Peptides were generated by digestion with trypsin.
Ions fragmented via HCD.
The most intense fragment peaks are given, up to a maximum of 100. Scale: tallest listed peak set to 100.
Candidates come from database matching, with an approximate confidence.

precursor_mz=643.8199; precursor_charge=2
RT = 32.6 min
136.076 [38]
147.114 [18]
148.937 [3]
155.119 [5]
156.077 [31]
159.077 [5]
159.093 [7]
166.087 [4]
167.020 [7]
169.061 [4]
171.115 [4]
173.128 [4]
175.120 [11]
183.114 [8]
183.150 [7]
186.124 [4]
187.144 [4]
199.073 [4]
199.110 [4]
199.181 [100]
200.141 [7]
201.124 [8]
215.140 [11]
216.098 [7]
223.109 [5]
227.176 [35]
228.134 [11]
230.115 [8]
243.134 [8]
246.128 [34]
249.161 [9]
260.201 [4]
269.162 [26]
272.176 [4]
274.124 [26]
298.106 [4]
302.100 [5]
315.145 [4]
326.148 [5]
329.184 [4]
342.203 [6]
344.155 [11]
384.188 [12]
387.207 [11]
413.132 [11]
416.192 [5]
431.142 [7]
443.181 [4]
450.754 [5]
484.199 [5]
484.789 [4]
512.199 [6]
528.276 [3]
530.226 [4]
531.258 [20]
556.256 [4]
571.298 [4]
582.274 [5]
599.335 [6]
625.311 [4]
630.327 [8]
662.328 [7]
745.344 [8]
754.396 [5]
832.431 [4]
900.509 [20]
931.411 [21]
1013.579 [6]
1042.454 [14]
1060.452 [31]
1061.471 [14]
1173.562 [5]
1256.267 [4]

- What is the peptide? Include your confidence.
  IIEGEDVFDLH (secure)

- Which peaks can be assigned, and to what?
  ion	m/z
y1	156.08
a2	199.18
b2	227.18
y2	269.16
int(GED)	302.10
y3	384.19
int(EGED)	431.14
y4	531.26
y5	630.33
y8	931.41
y9-H2O	1042.45
y9	1060.45

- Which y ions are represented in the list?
  y1, y2, y3, y4, y5, y8 and y9.